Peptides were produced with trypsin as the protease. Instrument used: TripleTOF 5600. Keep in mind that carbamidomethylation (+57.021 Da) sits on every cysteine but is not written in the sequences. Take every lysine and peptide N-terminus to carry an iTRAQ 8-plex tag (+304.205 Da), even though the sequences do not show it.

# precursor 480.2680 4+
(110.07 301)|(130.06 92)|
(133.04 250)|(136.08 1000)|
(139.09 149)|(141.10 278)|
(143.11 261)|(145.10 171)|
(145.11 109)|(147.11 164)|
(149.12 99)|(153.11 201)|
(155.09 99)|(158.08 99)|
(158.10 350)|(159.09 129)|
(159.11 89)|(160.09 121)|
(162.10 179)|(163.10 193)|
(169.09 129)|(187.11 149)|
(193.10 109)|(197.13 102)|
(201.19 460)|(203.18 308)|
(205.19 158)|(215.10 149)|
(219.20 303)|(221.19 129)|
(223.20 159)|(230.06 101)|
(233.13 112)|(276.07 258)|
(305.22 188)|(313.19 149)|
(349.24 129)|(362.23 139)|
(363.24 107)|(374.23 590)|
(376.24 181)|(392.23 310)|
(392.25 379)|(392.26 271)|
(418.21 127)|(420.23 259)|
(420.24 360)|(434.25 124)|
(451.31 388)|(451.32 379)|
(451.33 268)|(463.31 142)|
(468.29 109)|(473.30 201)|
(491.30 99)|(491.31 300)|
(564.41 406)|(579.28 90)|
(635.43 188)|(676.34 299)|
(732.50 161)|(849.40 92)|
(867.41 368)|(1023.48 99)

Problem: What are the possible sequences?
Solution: SVTCDVGYPALK
Reliability: 99%
Alternative assignments: none

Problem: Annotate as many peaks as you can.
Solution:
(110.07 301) ?|(130.06 92) ?|
(133.04 250) imm(C(cam))|(136.08 1000) imm(Y)|
(139.09 149) ?|(141.10 278) ?|
(143.11 261) ?|(145.10 171) ?|
(145.11 109) ?|(147.11 164) ?|
(149.12 99) ?|(153.11 201) ?|
(155.09 99) ?|(158.08 99) ?|
(158.10 350) ?|(159.09 129) ?|
(159.11 89) ?|(160.09 121) ?|
(162.10 179) ?|(163.10 193) ?|
(169.09 129) ?|(187.11 149) ?|
(193.10 109) ?|(197.13 102) ?|
(201.19 460) ?|(203.18 308) ?|
(205.19 158) ?|(215.10 149) ?|
(219.20 303) ?|(221.19 129) ?|
(223.20 159) ?|(230.06 101) ?|
(233.13 112) ?|(276.07 258) ?|
(305.22 188) cleaved tag|(313.19 149) ?|
(349.24 129) ?|(362.23 139) ?|
(363.24 107) ?|(374.23 590) ?|
(376.24 181) ?|(392.23 310) ?|
(392.25 379) b1|(392.26 271) ?|
(418.21 127) ?|(420.23 259) ?|
(420.24 360) ?|(434.25 124) ?|
(451.31 388) ?|(451.32 379) y1|
(451.33 268) ?|(463.31 142) ?|
(468.29 109) ?|(473.30 201) b2-H2O|
(491.30 99) ?|(491.31 300) b2|
(564.41 406) y2|(579.28 90) ?|
(635.43 188) ?|(676.34 299) ?|
(732.50 161) y4|(849.40 92) b5-H2O|
(867.41 368) b5|(1023.48 99) ?

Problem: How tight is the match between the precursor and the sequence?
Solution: We calculate m/z 480.2696, so the error is -3.2 ppm.

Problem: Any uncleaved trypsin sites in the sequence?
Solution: None.

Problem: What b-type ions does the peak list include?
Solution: b1, b2 and b5.